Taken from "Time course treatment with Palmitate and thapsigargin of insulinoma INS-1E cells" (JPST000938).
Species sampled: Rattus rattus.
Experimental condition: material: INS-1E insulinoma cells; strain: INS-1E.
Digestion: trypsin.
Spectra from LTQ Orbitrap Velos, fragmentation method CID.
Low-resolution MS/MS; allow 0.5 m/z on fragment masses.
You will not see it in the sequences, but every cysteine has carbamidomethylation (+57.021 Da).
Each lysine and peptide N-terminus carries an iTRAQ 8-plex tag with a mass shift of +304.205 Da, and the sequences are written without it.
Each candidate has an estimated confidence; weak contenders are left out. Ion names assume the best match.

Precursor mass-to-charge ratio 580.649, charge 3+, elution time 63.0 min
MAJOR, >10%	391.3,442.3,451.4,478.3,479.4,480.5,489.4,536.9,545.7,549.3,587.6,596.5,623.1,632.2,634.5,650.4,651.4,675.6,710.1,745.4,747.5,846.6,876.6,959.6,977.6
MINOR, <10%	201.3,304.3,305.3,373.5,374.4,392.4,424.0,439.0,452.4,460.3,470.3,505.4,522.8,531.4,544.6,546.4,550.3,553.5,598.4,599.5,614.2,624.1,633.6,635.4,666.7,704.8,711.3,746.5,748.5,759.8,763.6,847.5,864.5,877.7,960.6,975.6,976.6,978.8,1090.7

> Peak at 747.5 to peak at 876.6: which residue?
gap=129.1; residue=glutamate (E); residue mass=129.0

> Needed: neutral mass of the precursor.
Using (m/z − 1.00728) × 3, the mass is 1738.925 Da.

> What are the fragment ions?
y2 +ER 304.3, y3 +S 391.3, y4 +S 478.3, y5 +A 549.3, y6 +T 650.4, y7 +L 763.6, y8 +T 864.5, b2 +SL 505.4, b3 +E 634.5, b4 +I 747.5, b5 +E 876.6, b6 +T 977.6, b6^2 489.4, b7 +L 1090.7, b8^2 +T 596.5, b9^2 +A 632.2, b10^2 +S 675.6, y4-H2O 460.3, y8-H2O 846.6, y8-H2O^2 424.0, b6-H2O 959.6, b6-H2O^2 480.5, b7-H2O^2 536.9, b8-H2O^2 587.6, b9-H2O^2 623.1, b11-H2O^2 710.1, y4 isotope 479.4, y5 isotope 550.3, b3 isotope 635.4, y6 isotope 651.4, b4 isotope 748.5, b5 isotope 877.7, b6-H2O isotope 960.6, b6 isotope 978.8

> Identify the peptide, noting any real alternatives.
SLEIETLTASSER
Probability: 99%
Other candidates: none

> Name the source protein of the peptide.
Zinc finger protein 654 (Zfp654, D3ZMK5, Rattus norvegicus), residues 637 to 649.